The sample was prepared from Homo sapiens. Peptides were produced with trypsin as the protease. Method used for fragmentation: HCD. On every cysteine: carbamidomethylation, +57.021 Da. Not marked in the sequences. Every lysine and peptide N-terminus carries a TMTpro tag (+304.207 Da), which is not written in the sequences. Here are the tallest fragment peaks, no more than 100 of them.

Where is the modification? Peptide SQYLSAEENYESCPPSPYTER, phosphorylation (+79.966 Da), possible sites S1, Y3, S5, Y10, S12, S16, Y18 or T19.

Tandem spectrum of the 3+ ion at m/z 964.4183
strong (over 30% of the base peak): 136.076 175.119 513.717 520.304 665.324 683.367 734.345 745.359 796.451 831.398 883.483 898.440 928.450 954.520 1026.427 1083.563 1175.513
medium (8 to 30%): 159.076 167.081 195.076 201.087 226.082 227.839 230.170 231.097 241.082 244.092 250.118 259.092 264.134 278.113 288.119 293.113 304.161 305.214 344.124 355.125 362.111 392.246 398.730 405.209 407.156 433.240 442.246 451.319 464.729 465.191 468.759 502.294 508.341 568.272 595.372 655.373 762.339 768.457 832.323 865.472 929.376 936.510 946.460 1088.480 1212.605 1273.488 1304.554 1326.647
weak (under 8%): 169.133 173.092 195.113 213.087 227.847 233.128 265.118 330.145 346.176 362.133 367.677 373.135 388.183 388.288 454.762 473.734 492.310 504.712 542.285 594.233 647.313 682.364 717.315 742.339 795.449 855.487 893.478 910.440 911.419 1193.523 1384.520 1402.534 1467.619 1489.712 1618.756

The evidence from y4 at 568.272 and y5 at 665.324 fits S16 and not Y18. Ion evidence (y3 at 405.209, y4 at 568.272 and y5 at 665.324) fits S16, not T19. When tested against y7(2+) at 465.191, y8(2+) at 513.717 and y8 at 1026.427, the placement at S16 holds and the placement at S12 does not. The modification is on S16: SQYLSAEENYESCPPS(+79.97)PYTER.

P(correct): 99%
Matched peaks: b3 at 683.37 | y5 at 665.32 | b4 at 796.45 | immonium Y at 136.08 | y8(2+) at 513.72 | b2 at 520.30 | y8-H3PO4 at 928.45 | y8 at 1026.43 | b5 at 883.48 | y7-H3PO4 at 831.40 | y10-H3PO4 at 1175.51 | b7 at 1083.56 | y1 at 175.12 | y6-H3PO4 at 734.35 | b6 at 954.52 | b8 at 1212.61 | b9 at 1326.65 | a3 at 655.37 | y11-H3PO4 at 1304.55 | b5-H2O at 865.47 | y9-H3PO4 at 1088.48 | y3 at 405.21 | b6-H2O at 936.51 | b1 at 392.25 | AE internal at 201.09 | PPS(+79.97) internal at 362.11 | y7(2+) at 465.19 | y2 at 304.16 | EE-H2O internal at 241.08 | SAE internal at 288.12 | y8-H3PO4(2+) at 464.73 | y10 at 1273.49 | SA internal at 159.08 | intact tag at 305.21 | EE internal at 259.09 | y6 at 832.32 | a4 at 768.46 | NY internal at 278.11 | y7 at 929.38 | YE internal at 293.11 | EEN-H2O internal at 355.13 | b2-H2O at 502.29 | NY-CO internal at 250.12 | EN internal at 244.09 | TE internal at 231.10 | ENY internal at 407.16 | EN-H2O internal at 226.08 | y4 at 568.27 | y5-H2O at 647.31 | a2 at 492.31 | y8-H2O(2+) at 504.71 | b11 at 1618.76 | y12-H3PO4 at 1467.62 | b10 at 1489.71 | TE-H2O internal at 213.09 | y3-NH3 at 388.18 | PP internal at 195.11 | YT internal at 265.12 | EEN internal at 373.14 | y11-H2O at 1384.52 | a5 at 855.49 | y11 at 1402.53 | y6-H3PO4(2+) at 367.68 | AE-CO internal at 173.09